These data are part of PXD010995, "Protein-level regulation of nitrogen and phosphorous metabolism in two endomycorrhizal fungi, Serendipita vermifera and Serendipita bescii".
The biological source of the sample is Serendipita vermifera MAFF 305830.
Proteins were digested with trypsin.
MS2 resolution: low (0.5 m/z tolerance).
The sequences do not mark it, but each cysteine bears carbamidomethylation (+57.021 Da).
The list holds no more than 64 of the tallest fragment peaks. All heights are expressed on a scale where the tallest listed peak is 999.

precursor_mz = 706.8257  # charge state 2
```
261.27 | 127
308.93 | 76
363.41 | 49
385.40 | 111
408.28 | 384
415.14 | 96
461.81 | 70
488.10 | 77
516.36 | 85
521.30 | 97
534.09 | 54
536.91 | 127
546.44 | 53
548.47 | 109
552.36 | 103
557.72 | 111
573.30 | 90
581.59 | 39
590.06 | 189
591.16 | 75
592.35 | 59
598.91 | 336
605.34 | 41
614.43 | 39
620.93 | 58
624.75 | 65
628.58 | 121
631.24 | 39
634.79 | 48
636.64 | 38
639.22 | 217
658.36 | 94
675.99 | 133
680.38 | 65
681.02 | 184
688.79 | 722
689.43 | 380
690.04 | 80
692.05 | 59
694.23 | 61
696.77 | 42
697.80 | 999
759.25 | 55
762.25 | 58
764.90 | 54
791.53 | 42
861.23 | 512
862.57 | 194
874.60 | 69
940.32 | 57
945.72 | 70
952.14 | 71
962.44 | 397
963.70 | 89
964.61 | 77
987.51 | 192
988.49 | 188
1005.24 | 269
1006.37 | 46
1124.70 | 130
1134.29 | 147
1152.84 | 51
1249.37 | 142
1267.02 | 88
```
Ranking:
* DTSM[+15.9949]TPQDIFNK	confident
Molecular formula: C59H93N15O23S; Theoretical neutral mass: 1411.6289 Da; Residues the ladder does not order: D1-T2, S3-M4, P6-D8, N11-K12
Identified fragments: 697.80 -> p-H2O^2, 861.23 -> y7, 962.44 -> y8, 408.28 -> y3, 598.91 -> y10^2, 1005.24 -> b9, 987.51 -> b9-H2O, 1249.37 -> b11-NH3, 261.27 -> y2, 552.36 -> b5, 521.30 -> y4, 759.25 -> b7-H2O, 534.09 -> b5-H2O, 1006.37 -> b9 isotope, 631.24 -> b6-H2O